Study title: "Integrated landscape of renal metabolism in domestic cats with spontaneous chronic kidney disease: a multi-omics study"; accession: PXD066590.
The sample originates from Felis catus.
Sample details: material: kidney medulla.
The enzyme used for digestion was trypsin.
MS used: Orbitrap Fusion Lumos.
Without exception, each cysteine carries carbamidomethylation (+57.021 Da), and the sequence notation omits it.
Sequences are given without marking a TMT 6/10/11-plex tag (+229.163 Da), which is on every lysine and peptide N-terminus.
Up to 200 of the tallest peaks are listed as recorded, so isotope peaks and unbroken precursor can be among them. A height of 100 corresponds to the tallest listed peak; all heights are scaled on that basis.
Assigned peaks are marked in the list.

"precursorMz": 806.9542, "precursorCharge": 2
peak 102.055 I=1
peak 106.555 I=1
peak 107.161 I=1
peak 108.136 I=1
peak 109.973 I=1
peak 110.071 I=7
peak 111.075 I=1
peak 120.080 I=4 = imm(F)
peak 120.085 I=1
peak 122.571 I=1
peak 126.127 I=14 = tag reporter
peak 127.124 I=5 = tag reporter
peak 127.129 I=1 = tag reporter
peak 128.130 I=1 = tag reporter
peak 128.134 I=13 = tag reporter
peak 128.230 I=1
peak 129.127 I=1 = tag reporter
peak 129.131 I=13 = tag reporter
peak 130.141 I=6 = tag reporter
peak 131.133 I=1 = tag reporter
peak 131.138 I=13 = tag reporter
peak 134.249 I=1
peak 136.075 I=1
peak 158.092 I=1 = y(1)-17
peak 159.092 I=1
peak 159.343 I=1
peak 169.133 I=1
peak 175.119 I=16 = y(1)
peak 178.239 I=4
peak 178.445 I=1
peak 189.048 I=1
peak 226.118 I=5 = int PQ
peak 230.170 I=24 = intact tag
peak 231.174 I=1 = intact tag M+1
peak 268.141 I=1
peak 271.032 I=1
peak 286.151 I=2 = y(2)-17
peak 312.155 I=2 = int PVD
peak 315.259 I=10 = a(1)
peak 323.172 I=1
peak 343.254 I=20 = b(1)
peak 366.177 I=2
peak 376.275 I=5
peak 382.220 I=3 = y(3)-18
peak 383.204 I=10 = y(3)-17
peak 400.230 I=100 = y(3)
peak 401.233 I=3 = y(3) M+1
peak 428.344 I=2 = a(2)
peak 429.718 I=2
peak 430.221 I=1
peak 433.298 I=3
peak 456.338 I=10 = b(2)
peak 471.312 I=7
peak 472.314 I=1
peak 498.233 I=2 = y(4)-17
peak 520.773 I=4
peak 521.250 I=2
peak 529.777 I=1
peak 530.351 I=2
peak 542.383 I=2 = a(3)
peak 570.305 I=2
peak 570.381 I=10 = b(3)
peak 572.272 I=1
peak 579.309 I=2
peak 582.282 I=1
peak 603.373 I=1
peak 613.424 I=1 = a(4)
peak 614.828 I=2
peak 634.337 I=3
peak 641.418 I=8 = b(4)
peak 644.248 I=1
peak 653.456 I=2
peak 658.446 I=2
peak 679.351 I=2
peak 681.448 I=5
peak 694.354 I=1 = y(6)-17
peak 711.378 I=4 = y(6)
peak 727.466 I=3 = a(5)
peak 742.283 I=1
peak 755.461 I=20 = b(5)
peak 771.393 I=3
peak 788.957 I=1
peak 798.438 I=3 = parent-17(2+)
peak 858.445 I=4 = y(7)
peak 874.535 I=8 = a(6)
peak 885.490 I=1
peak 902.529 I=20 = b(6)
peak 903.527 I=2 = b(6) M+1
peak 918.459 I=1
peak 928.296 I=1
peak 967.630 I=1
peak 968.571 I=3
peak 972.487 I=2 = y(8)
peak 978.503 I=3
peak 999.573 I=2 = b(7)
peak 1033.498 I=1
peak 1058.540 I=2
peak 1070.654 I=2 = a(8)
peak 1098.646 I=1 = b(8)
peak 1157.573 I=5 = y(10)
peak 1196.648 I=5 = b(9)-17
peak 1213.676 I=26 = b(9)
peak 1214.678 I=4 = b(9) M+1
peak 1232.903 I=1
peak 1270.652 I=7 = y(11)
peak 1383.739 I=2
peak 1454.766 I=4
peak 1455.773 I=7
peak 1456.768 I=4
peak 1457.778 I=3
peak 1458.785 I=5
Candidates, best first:
- LINANFPVDPQR 0.99
Modified residues: only the fixed ones | Molecular formula: C70[13C]4H118N19[15N]O20 | Calculated mass: 1611.8936 Da | Matched intensity: 76% | Backbone bonds with an ion: 10 of 11 | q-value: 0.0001 | From protein: S-formylglutathione hydrolase (ESD, A0ABI7ZFB1) | Species: Felis catus | Neutral mass: 1611.894 Da